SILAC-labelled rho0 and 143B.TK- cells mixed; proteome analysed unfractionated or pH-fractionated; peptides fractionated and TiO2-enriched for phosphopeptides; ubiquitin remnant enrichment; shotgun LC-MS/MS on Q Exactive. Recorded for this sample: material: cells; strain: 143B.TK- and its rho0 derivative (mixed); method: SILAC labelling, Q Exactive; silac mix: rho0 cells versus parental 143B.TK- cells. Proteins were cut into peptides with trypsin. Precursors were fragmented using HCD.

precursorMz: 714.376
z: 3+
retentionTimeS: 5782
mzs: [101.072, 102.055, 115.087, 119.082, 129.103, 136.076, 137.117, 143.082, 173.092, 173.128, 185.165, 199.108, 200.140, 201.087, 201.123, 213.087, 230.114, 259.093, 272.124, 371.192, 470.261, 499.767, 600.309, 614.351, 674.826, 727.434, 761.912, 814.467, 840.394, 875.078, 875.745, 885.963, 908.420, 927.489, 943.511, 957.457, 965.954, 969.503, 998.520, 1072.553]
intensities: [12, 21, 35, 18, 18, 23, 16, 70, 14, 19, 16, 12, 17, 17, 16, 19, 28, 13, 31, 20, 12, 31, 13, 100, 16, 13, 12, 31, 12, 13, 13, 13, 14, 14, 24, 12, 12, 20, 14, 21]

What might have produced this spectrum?
AAEVVKNTNAAEESLPEIQK
Match confidence: 99%

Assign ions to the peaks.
{"101.072": "imm(Q)", "102.055": "imm(E)", "115.087": "a2", "129.103": "y1-H2O", "143.082": "b2", "173.092": "internal AE-CO", "173.128": "internal SL-CO", "201.087": "internal AE", "201.123": "internal SL", "259.093": "internal EE", "272.124": "b3", "371.192": "b4", "470.261": "b5", "499.767": "b10²⁺", "614.351": "y5", "727.434": "y6", "814.467": "y7", "885.963": "y16²⁺", "927.489": "b9", "943.511": "y8", "998.520": "b10", "1072.553": "y9"}

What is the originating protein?
Structural maintenance of chromosomes protein 4 (SMC4, Q9NTJ3), residues 969 to 988.

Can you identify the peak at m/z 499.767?
m/z 499.767 is assigned as b10²⁺, that is, the first 10 residues (AAEVVKNTNA), charge 2+.